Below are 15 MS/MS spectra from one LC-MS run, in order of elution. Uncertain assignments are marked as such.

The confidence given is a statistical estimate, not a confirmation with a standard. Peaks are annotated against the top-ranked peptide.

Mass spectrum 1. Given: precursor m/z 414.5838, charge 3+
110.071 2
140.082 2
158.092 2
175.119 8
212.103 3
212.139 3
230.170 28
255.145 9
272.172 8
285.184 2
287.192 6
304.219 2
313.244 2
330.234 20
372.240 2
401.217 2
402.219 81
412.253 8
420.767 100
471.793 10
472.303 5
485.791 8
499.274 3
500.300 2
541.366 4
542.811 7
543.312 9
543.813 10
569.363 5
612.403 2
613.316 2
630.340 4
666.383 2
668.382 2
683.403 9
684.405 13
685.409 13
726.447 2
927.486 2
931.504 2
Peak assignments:
175.119 → y1
272.172 → y2
372.240 → y4^2+
420.767 → y5^2+
287.192 → b1
402.219 → b2
499.274 → b3
613.316 → b4
485.791 → b5^2+
158.092 → y1-17
255.145 → y2-17
612.403 → y3-17
726.447 → y4-17
412.253 → y5-17^2+
212.103 → internal PN
569.363 → internal PNK[+229.1629]
230.170 → whole tag
Sequence: [+229.1629]-GDPNK[+229.1629]PR (99%)

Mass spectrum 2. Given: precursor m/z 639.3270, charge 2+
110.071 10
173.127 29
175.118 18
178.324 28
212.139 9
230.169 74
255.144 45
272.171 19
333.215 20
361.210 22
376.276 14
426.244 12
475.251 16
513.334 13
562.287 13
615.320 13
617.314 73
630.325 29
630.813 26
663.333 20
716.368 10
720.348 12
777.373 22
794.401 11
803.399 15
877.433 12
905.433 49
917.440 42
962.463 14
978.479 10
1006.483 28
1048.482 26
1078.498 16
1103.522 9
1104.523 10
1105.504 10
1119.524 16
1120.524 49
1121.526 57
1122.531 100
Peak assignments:
175.118 → y1
272.171 → y2
615.320 → y6
716.368 → y7
803.399 → y8
917.440 → y9
361.210 → b1
475.251 → b2
562.287 → b3
663.333 → b4
720.348 → b5
777.373 → b6
905.433 → b7
1006.483 → b8
1103.522 → b9
255.144 → y2-17
333.215 → a1
877.433 → a7
978.479 → a8
630.325 → precursor-18^2+
630.813 → precursor-17^2+
230.169 → whole tag
1104.523 → b9 isotope
Sequence: [+229.1629]-MNSTGGQTPR (99%)

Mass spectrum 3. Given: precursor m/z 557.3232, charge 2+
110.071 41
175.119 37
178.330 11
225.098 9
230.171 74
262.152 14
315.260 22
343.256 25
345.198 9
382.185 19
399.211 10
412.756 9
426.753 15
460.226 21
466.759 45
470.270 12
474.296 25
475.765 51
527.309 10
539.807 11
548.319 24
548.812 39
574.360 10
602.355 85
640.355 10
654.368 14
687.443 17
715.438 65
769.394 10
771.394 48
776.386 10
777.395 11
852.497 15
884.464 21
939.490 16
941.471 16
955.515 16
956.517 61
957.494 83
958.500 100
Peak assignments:
175.119 → y1
262.152 → y2
399.211 → y3
640.355 → y5
771.394 → y6
343.256 → b1
474.296 → b2
602.355 → b3
715.438 → b4
852.497 → b5
426.753 → b5^2+
470.270 → b6^2+
382.185 → y3-17
315.260 → a1
574.360 → a3
687.443 → a4
548.319 → precursor-18^2+
548.812 → precursor-17^2+
225.098 → internal HS
110.071 → Imm-H
230.171 → whole tag
Sequence: [+229.1629]-IMQIHSR (99%)

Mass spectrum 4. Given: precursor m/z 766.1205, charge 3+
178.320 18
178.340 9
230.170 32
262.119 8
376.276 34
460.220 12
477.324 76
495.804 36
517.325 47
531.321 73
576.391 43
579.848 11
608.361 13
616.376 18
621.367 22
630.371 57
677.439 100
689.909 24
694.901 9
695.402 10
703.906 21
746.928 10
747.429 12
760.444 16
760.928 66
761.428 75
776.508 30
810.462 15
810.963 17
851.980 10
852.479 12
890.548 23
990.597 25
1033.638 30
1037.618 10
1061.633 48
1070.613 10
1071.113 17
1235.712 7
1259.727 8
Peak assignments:
376.276 → y1
477.324 → y2
576.391 → y3
677.439 → y4
776.508 → y5
890.548 → y6
1037.618 → y7
1235.712 → y9
761.428 → y13^2+
990.597 → b6
495.804 → b6^2+
1061.633 → b7
531.321 → b7^2+
579.848 → b8^2+
1259.727 → b9
630.371 → b9^2+
703.906 → b10^2+
760.928 → b11^2+
810.462 → b12^2+
621.367 → b9-18^2+
694.901 → b10-18^2+
851.980 → b13-18^2+
852.479 → b13-17^2+
1033.638 → a7
760.444 → precursor-17^3+
262.119 → internal FN
460.220 → internal PTFN
230.170 → whole tag
695.402 → b10-18^2+ isotope
810.963 → b12^2+ isotope
Sequence: [+229.1629]-TK[+229.1629]STGGAPTFNVTVTK[+229.1629] (99%)

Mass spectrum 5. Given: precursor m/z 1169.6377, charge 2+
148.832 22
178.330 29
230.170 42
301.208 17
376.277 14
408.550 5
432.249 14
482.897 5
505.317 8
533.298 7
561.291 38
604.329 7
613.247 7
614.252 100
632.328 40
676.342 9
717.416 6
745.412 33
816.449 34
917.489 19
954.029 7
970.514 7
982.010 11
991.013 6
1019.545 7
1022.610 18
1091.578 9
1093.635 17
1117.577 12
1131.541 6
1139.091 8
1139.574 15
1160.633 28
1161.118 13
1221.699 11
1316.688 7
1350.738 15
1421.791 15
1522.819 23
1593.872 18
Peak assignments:
376.277 → y1
505.317 → y2
1022.610 → y4
1093.635 → y5
1221.699 → y6
1350.738 → y7
1421.791 → y8
1522.819 → y9
1593.872 → y10
954.029 → y13^2+
1019.545 → y14^2+
301.208 → b1
432.249 → b2
561.291 → b3
632.328 → b4
745.412 → b5
816.449 → b6
917.489 → b7
1117.577 → b9
1316.688 → b11
982.010 → b14^2+
970.514 → b8-18
533.298 → a3
604.329 → a4
717.416 → a5
1160.633 → precursor-18^2+
1161.118 → precursor-17^2+
230.170 → whole tag
Sequence: [+229.1629]-AMEALATAEQAC[+57.0215]K[+229.1629]EK[+229.1629] (99%)

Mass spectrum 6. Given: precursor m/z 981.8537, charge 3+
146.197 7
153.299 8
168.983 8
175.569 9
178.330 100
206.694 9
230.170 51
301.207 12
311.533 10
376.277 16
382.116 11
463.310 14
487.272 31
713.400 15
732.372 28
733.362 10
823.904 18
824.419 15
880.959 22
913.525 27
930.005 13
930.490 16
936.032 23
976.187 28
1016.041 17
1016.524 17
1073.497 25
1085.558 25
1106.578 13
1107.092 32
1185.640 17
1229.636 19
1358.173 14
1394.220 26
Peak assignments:
376.277 → y1
463.310 → y2
713.400 → y4
913.525 → y6
1085.558 → y8
936.032 → y13^2+
1106.578 → y16^2+
1185.640 → y18^2+
301.207 → b1
487.272 → b3
732.372 → b6
1073.497 → b9
823.904 → b12^2+
930.005 → b14^2+
1107.092 → b18-18^2+
976.187 → precursor-17^3+
230.170 → whole tag
Sequence: [+229.1629]-AADSSAPEDSEK[+229.1629]LVGDTVSYSK[+229.1629] (99%)

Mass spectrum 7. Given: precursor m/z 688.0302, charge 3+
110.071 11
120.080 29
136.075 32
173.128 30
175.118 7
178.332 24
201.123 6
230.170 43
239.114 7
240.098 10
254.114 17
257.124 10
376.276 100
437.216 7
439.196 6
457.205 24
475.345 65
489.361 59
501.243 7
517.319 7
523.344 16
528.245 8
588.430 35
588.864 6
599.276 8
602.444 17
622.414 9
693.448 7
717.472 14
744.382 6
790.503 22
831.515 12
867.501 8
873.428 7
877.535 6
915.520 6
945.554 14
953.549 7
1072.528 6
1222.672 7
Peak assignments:
376.276 → y1
475.345 → y2
588.430 → y3
717.472 → y4
831.515 → y5
945.554 → y6
1222.672 → y8
457.205 → b4
528.245 → b5
599.276 → b6
254.114 → b2-18
439.196 → b4-18
257.124 → internal QQ
136.075 → Imm-Y
230.170 → whole tag
Sequence: [+42.0106]-TQQGAALQNYNNELVK[+229.1629] (99%)

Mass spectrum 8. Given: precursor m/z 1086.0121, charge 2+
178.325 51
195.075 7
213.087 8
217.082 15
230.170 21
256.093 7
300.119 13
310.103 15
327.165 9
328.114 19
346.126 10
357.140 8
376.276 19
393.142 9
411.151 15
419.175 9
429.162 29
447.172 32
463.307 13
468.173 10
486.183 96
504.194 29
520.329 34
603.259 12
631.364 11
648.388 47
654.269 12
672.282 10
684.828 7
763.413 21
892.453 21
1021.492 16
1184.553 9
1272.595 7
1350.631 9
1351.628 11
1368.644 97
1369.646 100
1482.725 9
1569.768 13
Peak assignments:
376.276 → y1
463.307 → y2
520.329 → y3
648.388 → y4
763.413 → y5
892.453 → y6
1021.492 → y7
1184.553 → y8
1368.644 → y10
684.828 → y10^2+
346.126 → b3
447.172 → b4
504.194 → b5
603.259 → b6
631.364 → y4-17
1350.631 → y10-18
1351.628 → y10-17
213.087 → b2-18
328.114 → b3-18
429.162 → b4-18
486.183 → b5-18
672.282 → b7-18
419.175 → a4
217.082 → internal TD
230.170 → whole tag
1369.646 → y10 isotope
Sequence: [+42.0106]-STDTGVSLPSYEEDQGSK[+229.1629] (99%)

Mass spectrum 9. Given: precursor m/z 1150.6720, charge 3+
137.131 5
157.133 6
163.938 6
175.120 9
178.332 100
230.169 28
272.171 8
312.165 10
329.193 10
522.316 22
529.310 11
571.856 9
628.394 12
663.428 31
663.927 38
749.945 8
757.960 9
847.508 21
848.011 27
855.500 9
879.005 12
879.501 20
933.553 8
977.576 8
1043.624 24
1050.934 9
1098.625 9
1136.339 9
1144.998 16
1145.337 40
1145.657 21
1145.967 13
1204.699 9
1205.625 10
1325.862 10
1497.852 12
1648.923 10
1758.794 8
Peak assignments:
175.120 → y1
272.171 → y2
329.193 → y3
529.310 → y5
855.500 → y8
1325.862 → y10
663.428 → y10^2+
847.508 → y14^2+
1043.624 → b6
522.316 → b6^2+
571.856 → b7^2+
628.394 → b8^2+
757.960 → b11^2+
879.005 → b14^2+
312.165 → y3-17
1145.657 → y21-18^2+
1497.852 → b11-17
1144.998 → precursor-17^3+
230.169 → whole tag
663.927 → y10^2+ isotope
848.011 → y14^2+ isotope
879.501 → b14^2+ isotope
1145.337 → precursor-17^3+ isotope
Sequence: [+229.1629]-AAQK[+229.1629]ADVLTTGAGNPVGDK[+229.1629]LNVITVGPR (90%)

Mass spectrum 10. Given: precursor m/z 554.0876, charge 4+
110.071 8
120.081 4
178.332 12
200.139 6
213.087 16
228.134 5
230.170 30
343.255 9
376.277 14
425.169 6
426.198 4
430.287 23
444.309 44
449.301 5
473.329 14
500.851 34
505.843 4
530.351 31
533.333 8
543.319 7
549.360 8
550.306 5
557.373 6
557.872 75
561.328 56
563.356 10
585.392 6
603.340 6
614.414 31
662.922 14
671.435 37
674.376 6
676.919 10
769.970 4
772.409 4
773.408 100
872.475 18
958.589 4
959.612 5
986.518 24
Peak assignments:
376.277 → y1
473.329 → y2
530.351 → y3
444.309 → y4^2+
500.851 → y5^2+
557.872 → y6^2+
614.414 → y7^2+
671.435 → y8^2+
343.255 → b1
430.287 → b2
561.328 → b3
773.408 → b5
872.475 → b6
986.518 → b7
549.360 → y6-17^2+
662.922 → y8-17^2+
769.970 → y10-17^2+
543.319 → b3-18
533.333 → a3
200.139 → internal NL-28
213.087 → internal PD
228.134 → internal NL
426.198 → internal PDVN
585.392 → internal NLK[+229.1629]
230.170 → whole tag
Sequence: [+229.1629]-ISMPDVNLNLK[+229.1629]GPK[+229.1629] (99%)

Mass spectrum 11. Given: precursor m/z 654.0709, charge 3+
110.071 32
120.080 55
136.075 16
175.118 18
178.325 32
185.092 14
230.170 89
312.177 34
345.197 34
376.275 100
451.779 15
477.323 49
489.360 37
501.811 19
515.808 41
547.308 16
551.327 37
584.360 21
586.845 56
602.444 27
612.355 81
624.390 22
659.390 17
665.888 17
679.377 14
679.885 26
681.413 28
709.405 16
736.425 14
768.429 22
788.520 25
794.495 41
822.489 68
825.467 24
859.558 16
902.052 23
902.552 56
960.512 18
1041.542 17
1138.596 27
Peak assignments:
376.275 → y1
489.360 → y2
602.444 → y3
788.520 → y4
859.558 → y5
902.552 → b3
451.779 → b3^2+
515.808 → b4^2+
551.327 → b5^2+
586.845 → b6^2+
679.885 → b7^2+
736.425 → b8^2+
230.170 → whole tag
Sequence: [+229.1629]-K[+229.1629]EWQAAWLLK[+229.1629] (99%)

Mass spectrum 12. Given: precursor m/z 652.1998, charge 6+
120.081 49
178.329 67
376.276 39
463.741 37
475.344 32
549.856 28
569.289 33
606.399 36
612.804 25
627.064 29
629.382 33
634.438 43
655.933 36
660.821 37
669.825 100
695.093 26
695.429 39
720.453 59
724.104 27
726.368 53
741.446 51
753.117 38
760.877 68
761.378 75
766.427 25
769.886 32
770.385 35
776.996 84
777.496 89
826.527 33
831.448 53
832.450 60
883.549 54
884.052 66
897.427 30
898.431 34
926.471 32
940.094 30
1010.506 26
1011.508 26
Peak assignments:
376.276 → y1
475.344 → y2
741.446 → y4
549.856 → y5^2+
606.399 → y6^2+
655.933 → y7^2+
720.453 → y8^2+
776.996 → y9^2+
826.527 → y10^2+
883.549 → y11^2+
940.094 → y12^2+
627.064 → y12^3+
695.093 → y14^3+
724.104 → y15^3+
753.117 → y16^3+
629.382 → b5
926.471 → b7
463.741 → b7^2+
569.289 → b9^2+
612.804 → b10^2+
669.825 → b11^2+
726.368 → b12^2+
769.886 → b13^2+
660.821 → b11-18^2+
760.877 → b13-18^2+
120.081 → Imm-F
695.429 → y14^3+ isotope
761.378 → b13-18^2+ isotope
770.385 → b13^2+ isotope
777.496 → y9^2+ isotope
884.052 → y11^2+ isotope
Sequence: [+229.1629]-GASIAHC[+57.0215]PNSNLSLSSGFLNVLEVLK[+229.1629]HEVK[+229.1629] (99%)

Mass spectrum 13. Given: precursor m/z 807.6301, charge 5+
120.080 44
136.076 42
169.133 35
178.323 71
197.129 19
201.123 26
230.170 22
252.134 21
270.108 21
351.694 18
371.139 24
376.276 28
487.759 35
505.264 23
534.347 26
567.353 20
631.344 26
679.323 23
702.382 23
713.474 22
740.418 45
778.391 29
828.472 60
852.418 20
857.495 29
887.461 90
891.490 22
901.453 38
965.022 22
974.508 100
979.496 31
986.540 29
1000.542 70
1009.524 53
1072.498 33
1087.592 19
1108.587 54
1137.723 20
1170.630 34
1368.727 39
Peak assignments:
679.323 → y6
778.391 → y7
974.508 → y9
487.759 → y9^2+
1170.630 → y11
1368.727 → y13
631.344 → b4
702.382 → b5
887.461 → b7
1000.542 → b8
270.108 → internal PDG
567.353 → internal PATALL
230.170 → whole tag
Sequence: [+229.1629]-AMQAAGQIPATALLPTM[+15.9949]TPDGLAVTPTPVPVVGSQMTR (60%)

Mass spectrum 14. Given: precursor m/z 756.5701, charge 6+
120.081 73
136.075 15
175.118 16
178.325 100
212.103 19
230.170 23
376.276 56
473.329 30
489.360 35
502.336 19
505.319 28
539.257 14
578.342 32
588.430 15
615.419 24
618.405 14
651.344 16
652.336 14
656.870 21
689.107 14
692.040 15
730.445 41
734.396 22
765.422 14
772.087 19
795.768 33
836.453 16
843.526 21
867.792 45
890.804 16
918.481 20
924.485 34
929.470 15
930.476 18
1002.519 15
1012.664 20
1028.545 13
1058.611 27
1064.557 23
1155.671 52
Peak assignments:
175.118 → y1
502.336 → y4
615.419 → y5
730.445 → y6
843.526 → y7
1058.611 → y10
1155.671 → y11
578.342 → y11^2+
656.870 → b9^2+
734.396 → b16^3+
772.087 → b17^3+
795.768 → b18^3+
867.792 → b20^3+
930.476 → b22^3+
1028.545 → b15-17^2+
212.103 → internal PGG
120.081 → Imm-F
230.170 → whole tag
Sequence: [+229.1629]-VLLALFC[+57.0215]HEPC[+57.0215]RPLHQLATDSTFSLDQPGGTLDLTLIR (90%)

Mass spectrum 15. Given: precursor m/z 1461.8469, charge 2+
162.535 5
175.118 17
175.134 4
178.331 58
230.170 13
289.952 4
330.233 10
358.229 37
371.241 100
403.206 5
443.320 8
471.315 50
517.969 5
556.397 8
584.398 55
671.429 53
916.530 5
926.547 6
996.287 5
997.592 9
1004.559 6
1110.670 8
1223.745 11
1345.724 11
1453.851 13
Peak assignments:
175.118 → y1
371.241 → y3
916.530 → y8
358.229 → b1
471.315 → b2
584.398 → b3
671.429 → b4
926.547 → b7
997.592 → b8
1110.670 → b9
1223.745 → b10
330.233 → a1
443.320 → a2
556.397 → a3
230.170 → whole tag
Sequence: [+229.1629]-QLLSPGTALILLEAQAASGFLLDPVR (90%)

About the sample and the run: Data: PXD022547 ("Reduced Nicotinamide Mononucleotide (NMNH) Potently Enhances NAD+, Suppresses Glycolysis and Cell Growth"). Sampled organism(s): Homo sapiens. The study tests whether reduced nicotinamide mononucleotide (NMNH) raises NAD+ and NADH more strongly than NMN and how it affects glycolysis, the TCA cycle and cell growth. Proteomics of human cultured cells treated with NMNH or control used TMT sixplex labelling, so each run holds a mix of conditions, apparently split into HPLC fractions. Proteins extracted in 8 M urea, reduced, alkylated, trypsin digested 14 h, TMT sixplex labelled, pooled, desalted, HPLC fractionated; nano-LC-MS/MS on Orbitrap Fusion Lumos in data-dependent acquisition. Experimental condition: material: cultured cells. Digestion protease: trypsin. Instrument: Orbitrap Fusion Lumos; fragmentation: HCD.